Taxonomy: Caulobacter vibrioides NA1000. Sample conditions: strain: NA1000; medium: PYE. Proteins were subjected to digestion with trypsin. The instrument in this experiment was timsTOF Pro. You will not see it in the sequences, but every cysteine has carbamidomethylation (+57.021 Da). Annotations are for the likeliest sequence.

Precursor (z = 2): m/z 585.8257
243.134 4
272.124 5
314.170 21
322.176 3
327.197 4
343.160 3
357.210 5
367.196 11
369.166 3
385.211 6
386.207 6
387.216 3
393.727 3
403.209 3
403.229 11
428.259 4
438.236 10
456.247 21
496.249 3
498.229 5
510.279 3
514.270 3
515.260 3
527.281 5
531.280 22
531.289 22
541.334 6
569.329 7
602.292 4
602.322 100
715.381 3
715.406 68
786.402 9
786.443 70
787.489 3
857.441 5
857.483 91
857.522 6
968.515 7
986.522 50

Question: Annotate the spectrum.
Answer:
m/z 403.229: y3 +IDR
m/z 531.289: y4 +Q
m/z 602.322: y5 +A
m/z 715.406: y6 +L
m/z 786.443: y7 +A
m/z 393.727: y7++
m/z 857.483: y8 +A
m/z 986.522: y9 +E
m/z 314.170: b3 +ALE
m/z 385.211: b4 +A
m/z 456.247: b5 +A
m/z 569.329: b6 +L
m/z 386.207: y3-NH3
m/z 514.270: y4-NH3
m/z 968.515: y9-H2O
m/z 367.196: b4-H2O
m/z 438.236: b5-H2O
m/z 541.334: a6
m/z 243.134: internal-LE
m/z 272.124: internal-EAA

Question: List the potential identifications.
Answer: ALEAALAQIDR
Probability: 99%

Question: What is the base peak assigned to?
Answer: Ion: y5. m/z: 602.322. Corresponds to the last 5 residues (AQIDR), charge 1+.

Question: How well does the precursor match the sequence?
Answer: -3.1 ppm, based on a calculated m/z of 585.8275.